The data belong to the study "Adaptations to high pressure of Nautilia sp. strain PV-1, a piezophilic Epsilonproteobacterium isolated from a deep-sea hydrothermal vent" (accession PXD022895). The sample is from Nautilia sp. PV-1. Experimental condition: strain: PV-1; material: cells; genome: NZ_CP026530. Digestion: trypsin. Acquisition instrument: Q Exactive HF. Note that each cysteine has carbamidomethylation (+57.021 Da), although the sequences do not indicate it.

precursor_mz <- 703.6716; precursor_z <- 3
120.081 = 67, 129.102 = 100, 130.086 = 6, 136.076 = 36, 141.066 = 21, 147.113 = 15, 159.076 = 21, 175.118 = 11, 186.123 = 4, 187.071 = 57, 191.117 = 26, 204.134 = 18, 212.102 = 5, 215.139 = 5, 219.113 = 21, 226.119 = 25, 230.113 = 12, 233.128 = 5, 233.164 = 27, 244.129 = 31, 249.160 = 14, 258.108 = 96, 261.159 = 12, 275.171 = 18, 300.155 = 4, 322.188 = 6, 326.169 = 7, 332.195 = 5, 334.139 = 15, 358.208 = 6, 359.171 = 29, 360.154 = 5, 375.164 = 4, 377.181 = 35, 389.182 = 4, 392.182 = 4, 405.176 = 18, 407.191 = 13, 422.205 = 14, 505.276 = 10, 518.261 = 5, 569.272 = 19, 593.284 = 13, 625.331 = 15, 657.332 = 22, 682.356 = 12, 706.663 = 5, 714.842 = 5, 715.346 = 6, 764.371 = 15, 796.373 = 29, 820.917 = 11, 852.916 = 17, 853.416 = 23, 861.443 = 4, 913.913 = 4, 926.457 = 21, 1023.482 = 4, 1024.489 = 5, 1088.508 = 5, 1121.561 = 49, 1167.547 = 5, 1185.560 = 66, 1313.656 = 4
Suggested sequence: ADAFIYDKPYNELFM[Oxidation]AGK
Reliability: confident, 99%
Chemical formula: C98H141N21O29S; Precursor error: +0.2 ppm; Matched intensity: 87%; Backbone bonds with an ion: 14 of 17; Protein match: Binding component of abc transporter (NAMH_0584, B9L8P2); Measured neutral mass: 2107.993 Da
Ion assignments:
imm F: 120.081
y(1)-H2O: 129.102
y(1)-NH3: 130.086
imm Y: 136.076
y(1): 147.113
a(2): 159.076
y(2)-H2O: 186.123
b(2): 187.071
internal AF-CO: 191.117
y(2): 204.134
internal AF: 219.113
a(3): 230.113
internal FI-CO: 233.164
internal DK: 244.129
b(3): 258.108
internal FI: 261.159
y(3): 275.171
internal AFI: 332.195
internal DAF: 334.139
y(4)-CH4SO: 358.208
internal PYN: 375.164
a(4): 377.181
internal IYD: 392.182
b(4): 405.176
internal YDK: 407.191
y(4): 422.205
y(5)-CH4SO: 505.276
b(5): 518.261
y(5): 569.272
y(10)(2+): 593.284
y(11)-CH4SO(2+): 625.331
y(11)(2+): 657.332
y(6): 682.356
y(12)(2+): 714.842
y(12)(2+) M+1: 715.346
y(13)-CH4SO(2+): 764.371
y(13)(2+): 796.373
y(14)-CH4SO(2+): 820.917
y(14)(2+): 852.916
y(14)(2+) M+1: 853.416
y(8)-CH4SO: 861.443
y(15)(2+): 926.457
y(9): 1088.508
y(10)-CH4SO: 1121.561
b(10)-NH3: 1167.547
y(10): 1185.560
y(11): 1313.656